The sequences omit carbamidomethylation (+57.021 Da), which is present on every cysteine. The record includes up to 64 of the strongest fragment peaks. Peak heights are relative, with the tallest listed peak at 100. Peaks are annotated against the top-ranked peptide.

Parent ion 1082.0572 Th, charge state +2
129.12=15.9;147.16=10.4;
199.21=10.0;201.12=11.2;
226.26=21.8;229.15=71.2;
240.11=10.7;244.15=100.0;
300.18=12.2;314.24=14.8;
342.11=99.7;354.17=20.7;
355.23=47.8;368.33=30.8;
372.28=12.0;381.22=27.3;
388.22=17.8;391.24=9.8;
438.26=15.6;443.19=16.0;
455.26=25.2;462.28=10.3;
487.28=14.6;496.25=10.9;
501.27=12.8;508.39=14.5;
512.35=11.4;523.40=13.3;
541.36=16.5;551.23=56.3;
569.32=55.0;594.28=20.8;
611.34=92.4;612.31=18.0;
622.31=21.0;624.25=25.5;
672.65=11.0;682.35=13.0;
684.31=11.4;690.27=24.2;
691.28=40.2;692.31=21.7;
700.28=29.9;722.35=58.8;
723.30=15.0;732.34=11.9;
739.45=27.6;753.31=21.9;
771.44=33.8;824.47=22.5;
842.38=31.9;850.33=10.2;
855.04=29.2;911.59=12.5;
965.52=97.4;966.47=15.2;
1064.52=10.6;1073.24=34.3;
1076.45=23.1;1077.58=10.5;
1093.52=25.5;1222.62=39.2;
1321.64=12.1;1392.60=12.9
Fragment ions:
ion	m/z
y1 +K	147.16
y2 +P	244.15
y3 +Q	372.28
y4 +A	443.19
y6 +PA	611.34
y7 +K	739.45
y9 +PE	965.52
y10 +Q	1093.52
y11 +E	1222.62
y12 +V	1321.64
y13 +A	1392.60
y14++ +A	732.34
y17++ +GGM	855.04
y18++ +L	911.59
b2 +(+42.01)-GE	229.15
b3 +I	342.11
b4 +L	455.26
b5 +G	512.35
b6 +G	569.32
b7 +M	700.28
b8 +A	771.44
b9 +A	842.38
y1-H2O	129.12
y3-H2O	354.17
y3-NH3	355.23
y5-H2O	496.25
y6-NH3	594.28
b6-H2O	551.23
b7-H2O	682.35
b8-H2O	753.31
b9-H2O	824.47
a2	201.12
a3	314.24
a6	541.36
p-H2O++	1073.24
y6 13C	612.31
y9 13C	966.47
Peptide candidates:
* (+42.01)-GEILGGMAAVEQPEKPAAQPK [fairly confident]
Elemental formula: C94H155N25O31S
Calculated mass: 2162.1042 Da
Backbone bonds with an ion: 17 of 20
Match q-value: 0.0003
Neutral mass: 2162.100 Da
Residues whose order the peaks leave open: G1-E2, P13-E14, P16-A17

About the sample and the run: Source organism: Salmonella phage SPN3US. The sample: material: cells; medium: M9CA medium with glucose. The digesting enzyme was trypsin. The mass spectrometer used for acquisition was Orbitrap Fusion Lumos. Fragment m/z values are accurate only to about 0.5.